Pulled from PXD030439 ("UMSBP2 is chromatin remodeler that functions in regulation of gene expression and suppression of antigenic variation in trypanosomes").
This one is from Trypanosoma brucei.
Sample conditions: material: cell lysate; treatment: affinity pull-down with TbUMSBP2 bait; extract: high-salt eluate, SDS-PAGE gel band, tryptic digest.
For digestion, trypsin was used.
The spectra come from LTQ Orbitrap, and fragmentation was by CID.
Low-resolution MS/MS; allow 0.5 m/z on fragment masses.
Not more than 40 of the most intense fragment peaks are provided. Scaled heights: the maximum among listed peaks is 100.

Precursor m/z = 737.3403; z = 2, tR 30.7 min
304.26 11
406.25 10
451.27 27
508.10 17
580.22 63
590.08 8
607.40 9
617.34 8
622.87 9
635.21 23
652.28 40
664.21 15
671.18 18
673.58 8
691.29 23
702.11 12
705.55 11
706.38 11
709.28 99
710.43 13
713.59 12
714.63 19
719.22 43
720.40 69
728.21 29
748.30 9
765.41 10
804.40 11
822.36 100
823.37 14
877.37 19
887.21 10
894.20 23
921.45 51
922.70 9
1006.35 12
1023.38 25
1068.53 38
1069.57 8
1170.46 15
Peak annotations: 304.26 y2+ +ER, 451.27 y3+ +M[+15.9949], 580.22 y4+ +E, 709.28 y5+ +E, 822.36 y6+ +L, 921.45 y7+ +V, 1068.53 y8+ +F, 673.58 y10++ +NY, 406.25 b4+, 652.28 b6+ +FV, 765.41 b7+ +L, 1023.38 b9+ +EE, 1170.46 b10+ +M[+15.9949], 691.29 y5-H2O+, 804.40 y6-H2O+, 607.40 y9-H2O++, 635.21 b6-NH3+, 748.30 b7-NH3+, 877.37 b8-NH3+, 1006.35 b9-NH3+, 728.21 prec-H2O++, 710.43 y5+ M+1, 823.37 y6+ M+1, 1069.57 y8+ M+1
Best candidate: GANYFVLEEM[+15.9949]ER (0.99)
Mods: oxidation on M10; Theoretical neutral mass: 1472.6606 Da; Precursor error: +3.7 ppm; Cleavages seen: 8 of 11; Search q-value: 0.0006; Protein's organism: Trypanosoma brucei